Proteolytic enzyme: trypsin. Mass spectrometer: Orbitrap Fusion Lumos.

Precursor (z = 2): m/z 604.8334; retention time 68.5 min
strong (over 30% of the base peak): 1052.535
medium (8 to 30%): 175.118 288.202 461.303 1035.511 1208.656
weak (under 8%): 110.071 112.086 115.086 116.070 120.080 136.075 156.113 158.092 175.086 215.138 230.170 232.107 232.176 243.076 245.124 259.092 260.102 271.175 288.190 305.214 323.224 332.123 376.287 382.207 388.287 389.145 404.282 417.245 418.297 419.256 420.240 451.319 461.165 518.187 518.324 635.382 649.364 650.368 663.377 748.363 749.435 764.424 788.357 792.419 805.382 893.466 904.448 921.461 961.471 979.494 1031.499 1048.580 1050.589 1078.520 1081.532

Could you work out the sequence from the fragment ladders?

The uncharged mass of the precursor at m/z 604.8334 (2+) is 1207.652 Da.

y ions: C-terminus first, starting mass water plus a proton (19.018):
y1 175.118: +156.100 = R
y2 288.202: +113.084 = L/I
y3 417.245: +129.043 = E
y(n) 748.363: +331.118 = unidentified residues
y(n) 805.382: +57.019 = G
Last y -> MH+ (whole peptide): 403.28 = V with the terminal +304.21

b ladder as read from the N-terminus, with a proton (1.007) as the base:
b1 404.282: +403.275 = V with the terminal +304.21
b2 461.303: +57.021 = G
b(n) 663.377: +202.074 = a gap, perhaps A + M, or D + S
b(n) 792.419: +129.042 = E
b(n) 921.461: +129.042 = E
End of the b ladder to MH+ - H2O: 269.19 = a gap, perhaps L/I + R

That gives (+304.21)-VG[202.074]EELR; these steps do not settle the rest. Any L could be I.

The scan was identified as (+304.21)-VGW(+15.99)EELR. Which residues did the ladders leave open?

202.074 = W(+15.99) (calculated 202.074)
Whole peptide: calculated 1207.652 Da, measured 1207.652.

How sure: 0.90
Fragment assignments: 112.086 -> immonium R-NH3 | 158.092 -> y1-NH3 | 175.118 -> y1 | 271.175 -> y2-NH3 | 288.202 -> y2 | 305.214 -> cleaved tag | 376.287 -> a1 | 389.145 -> int(GW(+15.99)E) | 404.282 -> b1 | 417.245 -> y3 | 461.165 -> int(W(+15.99)EE) | 461.303 -> b2 | 518.187 -> int(GW(+15.99)EE) | 635.382 -> a3 | 663.377 -> b3 | 748.363 -> y5 | 764.424 -> a4 | 788.357 -> y6-NH3 | 792.419 -> b4 | 805.382 -> y6 | 893.466 -> a5 | 921.461 -> b5 | 1208.656 -> p